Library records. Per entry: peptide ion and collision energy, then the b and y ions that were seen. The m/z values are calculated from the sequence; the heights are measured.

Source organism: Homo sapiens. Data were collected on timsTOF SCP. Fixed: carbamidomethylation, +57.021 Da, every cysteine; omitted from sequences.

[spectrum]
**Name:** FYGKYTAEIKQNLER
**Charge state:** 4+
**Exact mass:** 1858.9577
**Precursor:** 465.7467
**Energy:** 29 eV
ProductMz height label
311.1390 331 b2
394.2247 662 y6++
416.2054 567 b7++
417.2456 725 y3
531.2885 520 y4
550.8066 236 y9++
601.3162 417 b10++
601.3304 1000 y10++
659.3471 662 y5
682.8621 701 y11++
787.4421 543 y6

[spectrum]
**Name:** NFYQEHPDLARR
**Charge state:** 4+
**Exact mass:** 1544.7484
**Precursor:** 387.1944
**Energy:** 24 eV
ProductMz height label
258.1743 619 y4++
315.6877 536 y5++
331.2201 374 y2
364.2141 1000 y6++
402.2572 342 y3
432.7436 484 y7++
497.2649 703 y8++
515.3412 245 y4
561.2941 562 y9++
630.3682 58 y5
642.8258 232 y10++
727.4210 568 y6
864.4799 439 y7

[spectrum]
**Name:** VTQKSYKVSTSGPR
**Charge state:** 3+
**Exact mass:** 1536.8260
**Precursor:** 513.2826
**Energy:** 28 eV
ProductMz height label
272.1717 202 y2
329.1932 298 y3
352.1903 316 y7++
416.2252 390 y4
416.2378 198 y8++
457.2769 294 b4
467.7715 287 b8++
497.7694 279 y9++
517.2729 441 y5
541.2855 173 y10++
544.3090 188 b5
604.3049 1000 y6
605.3273 294 b11++
605.3329 254 y11++
633.8381 210 b12++
669.3622 250 y12++
703.3734 294 y7
707.3723 198 b6
719.8860 323 y13++
831.4683 279 y8
835.4672 129 b7
994.5316 110 y9
1081.5636 33 y10

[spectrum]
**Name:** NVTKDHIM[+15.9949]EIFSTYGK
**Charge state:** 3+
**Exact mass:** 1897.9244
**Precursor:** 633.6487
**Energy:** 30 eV
ProductMz height label
204.1343 703 y2
367.1976 648 y3
408.2185 604 y7++
443.2613 583 b4
468.2453 483 y4
542.7582 549 b9++
546.2575 637 y9++
555.2773 517 y5
558.2882 637 b5
599.3002 1000 b10++
602.7996 692 y10++
672.8345 286 b11++
695.3471 725 b6
702.3457 385 y6
728.8425 846 y12++
792.8900 791 y13++
808.4312 286 b7
815.4298 956 y7
843.4138 736 y14++
1091.5078 385 y9

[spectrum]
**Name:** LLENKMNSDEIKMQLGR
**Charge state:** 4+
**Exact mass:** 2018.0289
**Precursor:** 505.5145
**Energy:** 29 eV
ProductMz height label
345.2245 281 y3
473.2831 198 y4
588.8057 604 y10++
604.3235 1000 y5
645.8271 545 y11++
711.3474 793 y12++
732.4185 347 y6
832.4164 298 y14++
845.5026 314 y7
1176.6041 735 y10